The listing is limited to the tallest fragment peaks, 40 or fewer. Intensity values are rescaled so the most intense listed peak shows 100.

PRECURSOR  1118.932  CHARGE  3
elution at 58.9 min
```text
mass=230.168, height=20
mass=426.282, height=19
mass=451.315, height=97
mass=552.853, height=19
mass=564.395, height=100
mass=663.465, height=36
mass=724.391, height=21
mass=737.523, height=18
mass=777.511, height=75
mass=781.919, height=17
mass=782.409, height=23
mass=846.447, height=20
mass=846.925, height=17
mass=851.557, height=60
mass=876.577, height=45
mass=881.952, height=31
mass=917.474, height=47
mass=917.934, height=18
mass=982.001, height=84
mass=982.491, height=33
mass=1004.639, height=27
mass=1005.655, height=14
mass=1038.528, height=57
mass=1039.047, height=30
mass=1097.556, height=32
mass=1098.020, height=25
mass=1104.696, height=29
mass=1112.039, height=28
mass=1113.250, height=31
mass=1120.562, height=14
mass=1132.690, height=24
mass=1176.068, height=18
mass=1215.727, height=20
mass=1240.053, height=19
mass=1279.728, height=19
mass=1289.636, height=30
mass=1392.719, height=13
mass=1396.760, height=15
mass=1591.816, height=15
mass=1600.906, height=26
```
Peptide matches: {"(tmtpro)-K(tmtpro)NPGVGNGDDEAAELM(ox)QQVNVLK(tmtpro)": "almost certain, 99%"}
Elemental formula: C125[13C]21H243N33[15N]6O47S
Monoisotopic mass: 3353.8071 Da
Bond coverage: 17 of 22
Peaks accounted for: {"b2^2": 426.282, "y1": 451.315, "b5^2": 552.853, "y2": 564.395, "y3": 663.465, "b1": 737.523, "y4": 777.511, "b10^2": 781.919, "b11^2": 846.447, "b2": 851.557, "y5": 876.577, "b12^2": 881.952, "b13^2": 917.474, "b14^2": 982.001, "y6": 1004.639, "b15^2": 1038.528, "y17^2": 1097.556, "b5": 1104.696, "b16^2": 1112.039, "precursor-NH3^3": 1113.250, "y7": 1132.690, "b17^2": 1176.068, "y8-CH4SO": 1215.727, "y8": 1279.728, "b19^2": 1289.636}

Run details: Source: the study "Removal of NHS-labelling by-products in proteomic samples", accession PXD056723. The study's record names Homo sapiens and Bos taurus. Digestion was done with trypsin. Recorded with HCD fragmentation (instrument: Orbitrap Ascend).